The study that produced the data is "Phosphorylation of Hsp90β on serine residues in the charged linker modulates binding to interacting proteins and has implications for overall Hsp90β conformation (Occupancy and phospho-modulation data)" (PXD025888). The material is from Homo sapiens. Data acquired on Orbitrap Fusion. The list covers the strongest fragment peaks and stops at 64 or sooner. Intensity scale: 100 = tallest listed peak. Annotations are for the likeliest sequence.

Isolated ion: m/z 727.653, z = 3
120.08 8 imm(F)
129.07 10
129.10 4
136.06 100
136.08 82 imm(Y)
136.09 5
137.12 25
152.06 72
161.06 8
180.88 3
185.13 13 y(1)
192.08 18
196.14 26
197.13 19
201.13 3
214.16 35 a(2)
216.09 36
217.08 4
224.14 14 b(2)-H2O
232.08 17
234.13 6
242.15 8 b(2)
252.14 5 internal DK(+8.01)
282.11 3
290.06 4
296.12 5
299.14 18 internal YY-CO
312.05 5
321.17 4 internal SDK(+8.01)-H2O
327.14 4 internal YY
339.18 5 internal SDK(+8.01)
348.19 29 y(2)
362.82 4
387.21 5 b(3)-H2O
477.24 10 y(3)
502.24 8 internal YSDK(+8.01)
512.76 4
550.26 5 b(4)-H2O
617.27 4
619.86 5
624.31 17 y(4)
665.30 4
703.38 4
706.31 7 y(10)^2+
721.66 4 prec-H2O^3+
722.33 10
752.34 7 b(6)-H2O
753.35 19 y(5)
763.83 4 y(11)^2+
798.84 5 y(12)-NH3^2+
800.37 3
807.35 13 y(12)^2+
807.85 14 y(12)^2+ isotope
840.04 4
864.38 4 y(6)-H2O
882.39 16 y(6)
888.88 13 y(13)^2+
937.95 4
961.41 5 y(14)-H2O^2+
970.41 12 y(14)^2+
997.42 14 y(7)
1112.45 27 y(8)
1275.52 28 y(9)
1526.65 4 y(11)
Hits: {"QIYYSDK(+8.01)YDDEEFEYR(+10.01)": "very high, 99%"}
Modified residues: a heavy SILAC label on K7 and a heavy SILAC label on R16; Molecular formula: C86[13C]12H131N15[15N]6O35; Calculated monoisotopic mass: 2179.9341 Da; Bond coverage: 14 of 15; Protein's organism: Homo sapiens; Observed mass: 2179.937 Da; Order taken from the database: Q1-I2